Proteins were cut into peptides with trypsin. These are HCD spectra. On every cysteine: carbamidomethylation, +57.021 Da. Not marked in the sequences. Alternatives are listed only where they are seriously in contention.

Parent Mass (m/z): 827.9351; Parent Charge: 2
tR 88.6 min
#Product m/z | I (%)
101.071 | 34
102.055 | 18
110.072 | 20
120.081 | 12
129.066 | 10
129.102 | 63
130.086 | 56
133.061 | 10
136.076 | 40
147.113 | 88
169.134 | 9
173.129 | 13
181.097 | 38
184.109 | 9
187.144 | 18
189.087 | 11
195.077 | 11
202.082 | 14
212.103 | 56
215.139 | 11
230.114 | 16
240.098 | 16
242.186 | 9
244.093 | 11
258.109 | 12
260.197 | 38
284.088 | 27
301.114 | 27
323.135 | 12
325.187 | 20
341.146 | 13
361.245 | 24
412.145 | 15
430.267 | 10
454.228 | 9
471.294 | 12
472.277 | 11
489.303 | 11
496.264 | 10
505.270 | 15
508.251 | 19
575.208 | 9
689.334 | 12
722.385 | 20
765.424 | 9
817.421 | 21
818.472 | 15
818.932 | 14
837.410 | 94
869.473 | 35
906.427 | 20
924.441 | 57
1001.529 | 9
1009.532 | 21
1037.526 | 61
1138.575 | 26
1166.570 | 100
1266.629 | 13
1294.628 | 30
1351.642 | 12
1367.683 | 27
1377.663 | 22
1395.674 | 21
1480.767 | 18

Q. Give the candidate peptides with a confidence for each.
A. STYRTLDSLEQTIK
How sure: 0.99
Runners-up: none

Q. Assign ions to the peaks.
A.
- 101.07: Q immonium
- 102.06: E immonium
- 129.10: y1-H2O
- 130.09: y1-NH3
- 136.08: Y immonium
- 147.11: y1
- 187.14: TL-CO internal
- 189.09: b2
- 212.10: QT-H2O internal
- 215.14: TL internal
- 230.11: QT internal
- 240.10: EQ-H2O internal
- 242.19: y2-H2O
- 258.11: EQ internal
- 260.20: y2
- 361.25: y3
- 471.29: y4-H2O
- 472.28: y4-NH3
- 489.30: y4
- 508.25: b4
- 689.33: b12-H2O++
- 722.39: b6
- 818.93: p-H2O++
- 837.41: b7
- 906.43: b8-H2O
- 924.44: b8
- 1009.53: a9
- 1037.53: b9
- 1138.58: a10
- 1166.57: b10
- 1266.63: a11
- 1294.63: b11
- 1367.68: a12
- 1377.66: b12-H2O
- 1395.67: b12

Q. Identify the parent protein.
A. Sickle tail protein (Skt, A2AQ25), residues 1663 to 1676; it is shared, with other genes numbering 1.

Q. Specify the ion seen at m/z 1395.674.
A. The annotation at m/z 1395.674 is b12, which stands for the first 12 residues (STYRTLDSLEQT), charge 1+.